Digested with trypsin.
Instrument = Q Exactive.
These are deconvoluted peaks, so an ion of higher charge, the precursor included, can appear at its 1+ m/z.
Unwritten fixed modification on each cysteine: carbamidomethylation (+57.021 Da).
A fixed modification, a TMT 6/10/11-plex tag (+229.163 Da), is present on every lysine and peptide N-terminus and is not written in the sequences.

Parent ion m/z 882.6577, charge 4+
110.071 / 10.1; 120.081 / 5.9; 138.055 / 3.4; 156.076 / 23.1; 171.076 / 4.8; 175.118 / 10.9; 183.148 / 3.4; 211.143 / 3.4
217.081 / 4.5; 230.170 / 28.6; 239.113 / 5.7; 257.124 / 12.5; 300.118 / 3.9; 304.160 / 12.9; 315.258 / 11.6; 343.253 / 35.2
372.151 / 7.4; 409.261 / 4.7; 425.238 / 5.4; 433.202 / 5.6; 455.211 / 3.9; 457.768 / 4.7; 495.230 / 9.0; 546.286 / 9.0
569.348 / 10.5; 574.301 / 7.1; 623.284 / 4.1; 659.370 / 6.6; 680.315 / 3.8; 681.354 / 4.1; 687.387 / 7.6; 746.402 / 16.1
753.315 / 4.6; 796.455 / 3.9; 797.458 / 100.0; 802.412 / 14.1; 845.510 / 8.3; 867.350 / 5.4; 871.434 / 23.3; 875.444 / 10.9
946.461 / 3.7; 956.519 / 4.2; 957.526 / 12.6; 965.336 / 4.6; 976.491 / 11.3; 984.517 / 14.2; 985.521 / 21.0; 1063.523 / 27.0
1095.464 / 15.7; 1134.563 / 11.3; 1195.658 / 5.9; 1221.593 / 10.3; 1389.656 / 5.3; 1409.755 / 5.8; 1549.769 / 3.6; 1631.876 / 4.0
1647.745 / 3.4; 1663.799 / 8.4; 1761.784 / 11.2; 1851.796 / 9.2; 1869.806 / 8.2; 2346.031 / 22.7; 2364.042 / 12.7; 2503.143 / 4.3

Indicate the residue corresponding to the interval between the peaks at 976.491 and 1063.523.
The gap comes to 87.032. The residue that fits is serine (S), residue mass 87.032.

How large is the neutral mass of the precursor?
The value is 3526.602 Da, the product of (m/z − 1.00728) and 4.

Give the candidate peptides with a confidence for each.
LPELDPRGS[Phospho]DEENLDSETSASTESLLEER [99%]

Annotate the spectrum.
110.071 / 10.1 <unknown>; 120.081 / 5.9 <unknown>; 138.055 / 3.4 <unknown>; 156.076 / 23.1 <unknown>; 171.076 / 4.8 <unknown>; 175.118 / 10.9 <y1>; 183.148 / 3.4 <unknown>; 211.143 / 3.4 <unknown>
217.081 / 4.5 <internal SE>; 230.170 / 28.6 <tag ion>; 239.113 / 5.7 <unknown>; 257.124 / 12.5 <unknown>; 300.118 / 3.9 <unknown>; 304.160 / 12.9 <y2>; 315.258 / 11.6 <a1>; 343.253 / 35.2 <b1>
372.151 / 7.4 <unknown>; 409.261 / 4.7 <unknown>; 425.238 / 5.4 <unknown>; 433.202 / 5.6 <y3>; 455.211 / 3.9 <internal PELD>; 457.768 / 4.7 <unknown>; 495.230 / 9.0 <unknown>; 546.286 / 9.0 <y4>
569.348 / 10.5 <b3>; 574.301 / 7.1 <unknown>; 623.284 / 4.1 <unknown>; 659.370 / 6.6 <y5>; 680.315 / 3.8 <unknown>; 681.354 / 4.1 <unknown>; 687.387 / 7.6 <unknown>; 746.402 / 16.1 <y6>
753.315 / 4.6 <unknown>; 796.455 / 3.9 <unknown>; 797.458 / 100.0 <b5>; 802.412 / 14.1 <unknown>; 845.510 / 8.3 <unknown>; 867.350 / 5.4 <unknown>; 871.434 / 23.3 <unknown>; 875.444 / 10.9 <y7>
946.461 / 3.7 <b15-H3PO4++>; 956.519 / 4.2 <unknown>; 957.526 / 12.6 <unknown>; 965.336 / 4.6 <unknown>; 976.491 / 11.3 <y8>; 984.517 / 14.2 <unknown>; 985.521 / 21.0 <unknown>; 1063.523 / 27.0 <y9>
1095.464 / 15.7 <unknown>; 1134.563 / 11.3 <y10>; 1195.658 / 5.9 <unknown>; 1221.593 / 10.3 <y11>; 1389.656 / 5.3 <b10>; 1409.755 / 5.8 <unknown>; 1549.769 / 3.6 <b12-H3PO4>; 1631.876 / 4.0 <unknown>
1647.745 / 3.4 <b12>; 1663.799 / 8.4 <b13-H3PO4>; 1761.784 / 11.2 <b13>; 1851.796 / 9.2 <unknown>; 1869.806 / 8.2 <unknown>; 2346.031 / 22.7 <unknown>; 2364.042 / 12.7 <unknown>; 2503.143 / 4.3 <unknown>